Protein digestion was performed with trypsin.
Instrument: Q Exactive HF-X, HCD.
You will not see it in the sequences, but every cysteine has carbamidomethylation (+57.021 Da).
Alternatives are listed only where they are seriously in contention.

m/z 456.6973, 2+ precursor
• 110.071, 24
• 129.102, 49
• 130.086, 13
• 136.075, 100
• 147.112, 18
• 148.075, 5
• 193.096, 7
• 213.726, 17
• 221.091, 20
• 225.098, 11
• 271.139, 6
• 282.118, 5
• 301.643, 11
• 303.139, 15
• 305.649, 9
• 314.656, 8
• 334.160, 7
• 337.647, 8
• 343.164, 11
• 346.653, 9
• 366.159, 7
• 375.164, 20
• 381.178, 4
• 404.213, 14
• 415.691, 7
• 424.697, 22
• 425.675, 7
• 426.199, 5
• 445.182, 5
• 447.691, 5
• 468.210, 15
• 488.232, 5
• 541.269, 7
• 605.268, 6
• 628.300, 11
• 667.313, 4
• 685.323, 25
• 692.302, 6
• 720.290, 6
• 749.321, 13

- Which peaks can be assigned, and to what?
  147.112 -> y1; 381.178 -> y3; 468.210 -> y4; 605.268 -> y5; 303.139 -> y5²⁺; 692.302 -> y6; 346.653 -> y6²⁺; 749.321 -> y7; 375.164 -> y7²⁺; 221.091 -> b2; 445.182 -> b4; 129.102 -> y1-H2O; 130.086 -> y1-NH3; 404.213 -> y4-CH4SO; 541.269 -> y5-CH4SO; 271.139 -> y5-CH4SO²⁺; 628.300 -> y6-CH4SO; 314.656 -> y6-CH4SO²⁺; 337.647 -> y6-H2O²⁺; 685.323 -> y7-CH4SO; 343.164 -> y7-CH4SO²⁺; 366.159 -> y7-H2O²⁺; 193.096 -> a2; 424.697 -> p-CH4SO²⁺; 447.691 -> p-H2O²⁺; 225.098 -> SH internal; 282.118 -> GSH internal; 110.071 -> Imm-H; 136.075 -> Imm-Y

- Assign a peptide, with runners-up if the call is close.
  1) YGSHSSM[Oxidation]K (confidence 99%)

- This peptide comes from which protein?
  Olfactomedin-like protein 3 (olfml3, B5MFE9), residues 355 to 362 (shared; other genes: 2).

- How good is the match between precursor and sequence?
  We calculate m/z 456.6976, so the error is -0.7 ppm.

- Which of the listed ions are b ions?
  b2 and b4.

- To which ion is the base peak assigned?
  m/z 136.075 is due to Imm-Y, that is, the immonium ion of tyrosine.